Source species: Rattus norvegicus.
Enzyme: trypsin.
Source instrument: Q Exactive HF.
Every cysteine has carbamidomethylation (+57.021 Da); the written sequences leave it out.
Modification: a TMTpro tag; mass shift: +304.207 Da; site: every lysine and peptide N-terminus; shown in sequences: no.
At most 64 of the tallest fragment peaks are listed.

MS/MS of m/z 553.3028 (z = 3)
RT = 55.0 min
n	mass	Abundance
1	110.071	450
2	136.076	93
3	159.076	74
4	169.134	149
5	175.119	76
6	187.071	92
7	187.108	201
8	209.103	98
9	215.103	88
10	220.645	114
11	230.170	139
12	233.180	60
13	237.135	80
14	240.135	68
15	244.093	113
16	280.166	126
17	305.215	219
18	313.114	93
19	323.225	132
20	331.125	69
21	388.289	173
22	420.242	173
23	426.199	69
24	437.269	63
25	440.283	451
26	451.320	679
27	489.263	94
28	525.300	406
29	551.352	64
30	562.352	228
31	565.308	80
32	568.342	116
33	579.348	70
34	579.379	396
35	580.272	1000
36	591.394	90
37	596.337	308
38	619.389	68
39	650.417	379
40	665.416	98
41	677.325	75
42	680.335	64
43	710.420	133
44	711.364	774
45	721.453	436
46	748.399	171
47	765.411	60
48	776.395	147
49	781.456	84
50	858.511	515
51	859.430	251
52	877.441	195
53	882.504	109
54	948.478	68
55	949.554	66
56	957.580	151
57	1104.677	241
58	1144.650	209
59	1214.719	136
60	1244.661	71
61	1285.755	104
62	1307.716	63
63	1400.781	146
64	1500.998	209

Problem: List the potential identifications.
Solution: DCPVTAMQK, confident, 99%

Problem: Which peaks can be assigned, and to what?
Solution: 580.272 = b2; 451.320 = y1; 579.379 = y2; 859.430 = b5-H2O; 562.352 = y2-NH3; 305.215 = whole tag; 877.441 = b5; 420.242 = b1; 748.399 = a4; 776.395 = b4; 710.420 = y3; 882.504 = y5; 781.456 = y4; 677.325 = b3; 948.478 = b6

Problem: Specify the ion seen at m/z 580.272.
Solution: The peak at m/z 580.272 belongs to b2, i.e. the first 2 residues (DC), charge 1+.

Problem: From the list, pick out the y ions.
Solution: y1, y2, y3, y4 and y5.